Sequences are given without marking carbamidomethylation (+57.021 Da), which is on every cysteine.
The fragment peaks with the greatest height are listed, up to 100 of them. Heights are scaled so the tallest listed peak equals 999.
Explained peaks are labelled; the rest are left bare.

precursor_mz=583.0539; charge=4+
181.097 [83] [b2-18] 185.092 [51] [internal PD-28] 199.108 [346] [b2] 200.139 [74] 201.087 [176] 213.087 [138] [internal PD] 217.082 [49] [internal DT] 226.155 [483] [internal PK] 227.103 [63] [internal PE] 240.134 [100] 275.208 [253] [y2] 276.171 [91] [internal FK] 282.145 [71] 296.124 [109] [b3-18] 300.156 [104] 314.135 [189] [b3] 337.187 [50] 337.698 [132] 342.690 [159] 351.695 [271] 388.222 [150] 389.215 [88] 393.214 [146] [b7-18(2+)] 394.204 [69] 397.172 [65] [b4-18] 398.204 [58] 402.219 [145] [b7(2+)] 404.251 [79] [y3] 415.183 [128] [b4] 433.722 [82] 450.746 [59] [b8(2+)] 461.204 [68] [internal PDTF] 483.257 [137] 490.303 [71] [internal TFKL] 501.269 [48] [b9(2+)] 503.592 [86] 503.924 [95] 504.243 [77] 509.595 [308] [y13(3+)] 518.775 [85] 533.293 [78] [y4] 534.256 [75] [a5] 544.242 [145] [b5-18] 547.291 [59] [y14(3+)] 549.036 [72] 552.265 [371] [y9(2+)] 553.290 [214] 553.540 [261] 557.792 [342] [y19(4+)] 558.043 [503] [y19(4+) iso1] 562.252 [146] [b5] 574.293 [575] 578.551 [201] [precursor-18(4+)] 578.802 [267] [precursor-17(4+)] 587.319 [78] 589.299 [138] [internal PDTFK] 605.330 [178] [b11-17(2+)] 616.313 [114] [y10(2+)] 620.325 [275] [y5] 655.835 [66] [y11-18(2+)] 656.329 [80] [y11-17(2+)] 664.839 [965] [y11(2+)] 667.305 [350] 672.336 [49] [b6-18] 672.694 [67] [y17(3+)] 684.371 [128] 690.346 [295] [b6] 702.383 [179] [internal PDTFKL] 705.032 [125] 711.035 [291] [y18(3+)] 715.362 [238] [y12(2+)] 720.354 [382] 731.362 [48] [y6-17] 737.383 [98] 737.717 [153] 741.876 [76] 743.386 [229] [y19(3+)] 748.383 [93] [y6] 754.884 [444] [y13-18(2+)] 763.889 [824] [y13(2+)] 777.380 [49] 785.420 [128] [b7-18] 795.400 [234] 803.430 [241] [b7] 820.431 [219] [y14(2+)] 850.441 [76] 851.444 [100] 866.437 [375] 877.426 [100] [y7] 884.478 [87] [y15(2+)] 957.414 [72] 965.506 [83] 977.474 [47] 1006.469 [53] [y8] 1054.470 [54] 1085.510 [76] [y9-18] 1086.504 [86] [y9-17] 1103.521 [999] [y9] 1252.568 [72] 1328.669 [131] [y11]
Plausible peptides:
- TPDTFKLPTPKPEEQSEEKK: firm, 99%
Precursor mass error: +0.7 ppm | Intensity explained: 67% | Bonds covered: 18 of 19 | Species: Chaetomium thermophilum | Observed mass: 2328.186 Da | Stretches of unproven order: none

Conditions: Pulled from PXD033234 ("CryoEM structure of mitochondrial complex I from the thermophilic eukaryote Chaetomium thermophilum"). Sample source (organism): Thermochaetoides thermophila. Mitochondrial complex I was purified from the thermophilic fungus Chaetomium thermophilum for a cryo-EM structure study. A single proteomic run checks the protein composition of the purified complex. Conditions of this sample: material: purified mitochondrial complex I. The peptides result from digestion with trypsin. Instrument: Orbitrap Fusion Lumos; fragmentation: HCD.